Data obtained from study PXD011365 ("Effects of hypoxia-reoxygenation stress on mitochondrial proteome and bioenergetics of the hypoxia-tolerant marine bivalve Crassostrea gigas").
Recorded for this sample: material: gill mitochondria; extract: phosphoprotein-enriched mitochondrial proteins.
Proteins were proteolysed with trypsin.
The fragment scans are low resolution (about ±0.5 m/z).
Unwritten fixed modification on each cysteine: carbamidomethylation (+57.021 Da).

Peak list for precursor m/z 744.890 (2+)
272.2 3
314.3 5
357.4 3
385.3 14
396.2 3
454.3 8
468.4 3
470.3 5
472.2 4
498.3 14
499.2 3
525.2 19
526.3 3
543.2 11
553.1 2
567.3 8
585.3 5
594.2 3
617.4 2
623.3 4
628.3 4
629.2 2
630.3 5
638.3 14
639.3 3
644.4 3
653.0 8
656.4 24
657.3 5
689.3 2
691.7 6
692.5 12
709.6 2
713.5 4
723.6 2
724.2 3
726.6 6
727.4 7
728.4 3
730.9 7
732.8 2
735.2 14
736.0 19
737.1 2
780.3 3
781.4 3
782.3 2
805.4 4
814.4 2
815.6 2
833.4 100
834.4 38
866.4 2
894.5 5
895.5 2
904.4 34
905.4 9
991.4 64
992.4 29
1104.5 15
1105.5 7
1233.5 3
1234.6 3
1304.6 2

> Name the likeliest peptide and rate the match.
IAAEISAPLCQTSK
Assignment confidence: 0.99
Competing matches: -

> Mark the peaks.
385.3 [b4] | 470.3 [a5] | 498.3 [b5] | 499.2 [b5 isotope] | 567.3 [b6-H2O] | 585.3 [b6] | 617.4 [y11++] | 623.3 [y5] | 638.3 [b7-H2O] | 639.3 [b7-H2O isotope] | 653.0 [y12++] | 656.4 [b7] | 657.3 [b7 isotope] | 736.0 [prec-H2O++] | 833.4 [y7] | 834.4 [y7 isotope] | 866.4 [b9] | 904.4 [y8] | 905.4 [y8 isotope] | 991.4 [y9] | 992.4 [y9 isotope] | 1104.5 [y10] | 1105.5 [y10 isotope] | 1233.5 [y11] | 1234.6 [y11 isotope] | 1304.6 [y12]

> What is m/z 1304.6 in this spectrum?
The m/z 1304.6 peak is y12, meaning the last 12 residues (AEISAPLCQTSK), charge 1+.